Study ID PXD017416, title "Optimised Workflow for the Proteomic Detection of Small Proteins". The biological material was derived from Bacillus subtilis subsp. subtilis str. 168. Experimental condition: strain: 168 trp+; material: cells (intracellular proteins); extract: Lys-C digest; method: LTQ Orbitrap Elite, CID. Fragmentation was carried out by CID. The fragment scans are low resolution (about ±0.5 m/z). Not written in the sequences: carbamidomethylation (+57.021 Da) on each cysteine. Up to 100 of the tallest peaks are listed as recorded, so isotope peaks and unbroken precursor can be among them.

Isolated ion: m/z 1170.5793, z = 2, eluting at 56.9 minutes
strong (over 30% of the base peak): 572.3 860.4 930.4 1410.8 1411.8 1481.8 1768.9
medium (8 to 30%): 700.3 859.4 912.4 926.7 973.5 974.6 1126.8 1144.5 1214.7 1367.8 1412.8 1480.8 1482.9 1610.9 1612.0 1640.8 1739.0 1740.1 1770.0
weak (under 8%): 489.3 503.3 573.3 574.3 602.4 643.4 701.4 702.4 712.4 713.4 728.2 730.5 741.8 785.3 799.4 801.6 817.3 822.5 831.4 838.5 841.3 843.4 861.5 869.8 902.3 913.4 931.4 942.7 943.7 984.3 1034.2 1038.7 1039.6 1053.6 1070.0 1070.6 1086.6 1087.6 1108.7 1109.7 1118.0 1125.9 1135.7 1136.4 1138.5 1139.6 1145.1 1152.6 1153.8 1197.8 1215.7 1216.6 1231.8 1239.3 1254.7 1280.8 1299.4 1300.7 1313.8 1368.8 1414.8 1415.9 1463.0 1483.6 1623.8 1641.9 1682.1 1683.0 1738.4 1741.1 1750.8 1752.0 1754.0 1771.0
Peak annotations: no ion series assigned
Peptide candidates: none found